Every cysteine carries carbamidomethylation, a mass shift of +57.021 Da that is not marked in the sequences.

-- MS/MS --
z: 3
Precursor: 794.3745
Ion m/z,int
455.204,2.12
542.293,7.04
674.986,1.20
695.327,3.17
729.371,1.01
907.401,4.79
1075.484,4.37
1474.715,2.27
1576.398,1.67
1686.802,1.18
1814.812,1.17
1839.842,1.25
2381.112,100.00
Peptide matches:
1. RDASQHPDPAWYQTWPGPGSK 60%
Measured neutral mass: 2380.102 Da
Annotated peaks: parent = 2381.112, y6 = 542.293, b8 = 907.401, b10 = 1075.484, b6 = 695.327, y13 = 1474.715, b15 = 1839.842, y15 = 1686.802

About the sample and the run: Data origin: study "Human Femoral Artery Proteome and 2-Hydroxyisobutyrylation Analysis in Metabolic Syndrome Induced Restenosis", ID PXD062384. Source species: Homo sapiens. Proteins were subjected to digestion with trypsin. The spectra were recorded on timsTOF Pro. Fragments with a clear isotope pattern were recalculated as singly charged ions.